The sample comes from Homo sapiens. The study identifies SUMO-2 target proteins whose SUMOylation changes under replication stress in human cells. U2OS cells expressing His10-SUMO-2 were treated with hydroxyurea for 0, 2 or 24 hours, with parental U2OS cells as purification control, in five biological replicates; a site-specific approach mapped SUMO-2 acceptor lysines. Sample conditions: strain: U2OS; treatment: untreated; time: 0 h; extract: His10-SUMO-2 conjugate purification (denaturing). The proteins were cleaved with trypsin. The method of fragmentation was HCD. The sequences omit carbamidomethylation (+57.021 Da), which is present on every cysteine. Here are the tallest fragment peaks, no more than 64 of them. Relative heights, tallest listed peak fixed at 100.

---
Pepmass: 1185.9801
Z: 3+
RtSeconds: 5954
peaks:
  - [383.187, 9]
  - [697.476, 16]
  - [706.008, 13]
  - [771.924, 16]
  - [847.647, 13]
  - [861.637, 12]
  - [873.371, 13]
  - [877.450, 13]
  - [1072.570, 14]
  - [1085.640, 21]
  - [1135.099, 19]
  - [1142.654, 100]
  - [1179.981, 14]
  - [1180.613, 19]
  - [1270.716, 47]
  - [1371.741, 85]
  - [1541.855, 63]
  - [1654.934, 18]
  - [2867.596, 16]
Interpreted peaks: 697.476 [y6], 1085.640 [y10], 1142.654 [y11], 1270.716 [y12], 1371.741 [y13], 1541.855 [y15], 1654.934 [y16], 1179.981 [precursor-NH3+++]
Suggested sequence: EVLTDNNLGQRLFGETILGLTQGSVSDLLARPK isolated at M+1, 60%